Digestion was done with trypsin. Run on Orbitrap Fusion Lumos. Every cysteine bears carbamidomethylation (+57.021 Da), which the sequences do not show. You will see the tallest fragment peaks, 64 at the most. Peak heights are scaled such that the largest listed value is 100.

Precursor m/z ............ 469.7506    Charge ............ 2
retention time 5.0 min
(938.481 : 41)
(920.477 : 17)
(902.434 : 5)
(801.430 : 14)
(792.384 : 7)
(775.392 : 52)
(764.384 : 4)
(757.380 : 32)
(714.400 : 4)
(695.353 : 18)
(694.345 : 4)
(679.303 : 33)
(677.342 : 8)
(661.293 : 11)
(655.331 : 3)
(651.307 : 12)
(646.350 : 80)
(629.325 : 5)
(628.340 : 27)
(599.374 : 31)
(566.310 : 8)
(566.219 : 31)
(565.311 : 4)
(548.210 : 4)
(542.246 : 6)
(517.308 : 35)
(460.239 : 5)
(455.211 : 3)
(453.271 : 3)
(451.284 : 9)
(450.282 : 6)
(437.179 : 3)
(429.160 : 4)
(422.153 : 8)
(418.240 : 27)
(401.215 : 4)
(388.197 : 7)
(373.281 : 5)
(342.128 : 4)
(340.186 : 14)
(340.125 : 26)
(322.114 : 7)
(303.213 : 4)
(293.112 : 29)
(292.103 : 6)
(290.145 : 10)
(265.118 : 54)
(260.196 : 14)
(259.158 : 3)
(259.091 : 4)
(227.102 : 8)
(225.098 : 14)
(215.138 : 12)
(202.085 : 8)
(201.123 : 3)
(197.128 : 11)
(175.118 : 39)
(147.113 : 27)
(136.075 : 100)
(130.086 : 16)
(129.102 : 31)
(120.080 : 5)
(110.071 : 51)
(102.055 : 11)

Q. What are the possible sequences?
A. HSDPELLK, 0.99

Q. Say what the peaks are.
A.
147.113 → y1
260.196 → y2
373.281 → y3
599.374 → y5
714.400 → y6
801.430 → y7
225.098 → b2
340.125 → b3
437.179 → b4
566.219 → b5
679.303 → b6
792.384 → b7
129.102 → y1-H2O
130.086 → y1-NH3
322.114 → b3-H2O
548.210 → b5-H2O
661.293 → b6-H2O
651.307 → a6
340.186 → int(PEL)
342.128 → int(DPE)
429.160 → int(SDPE)
453.271 → int(PELL)
455.211 → int(DPEL)
102.055 → immonium E
110.071 → immonium H

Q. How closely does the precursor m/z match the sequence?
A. m/z (calc) = 469.7507; error = -0.3 ppm.

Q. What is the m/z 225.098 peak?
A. m/z 225.098 is labelled b2, which refers to the first 2 residues (HS), charge 1+.

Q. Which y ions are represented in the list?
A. y1, y2, y3, y5, y6 and y7.

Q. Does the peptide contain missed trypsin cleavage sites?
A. No site was missed.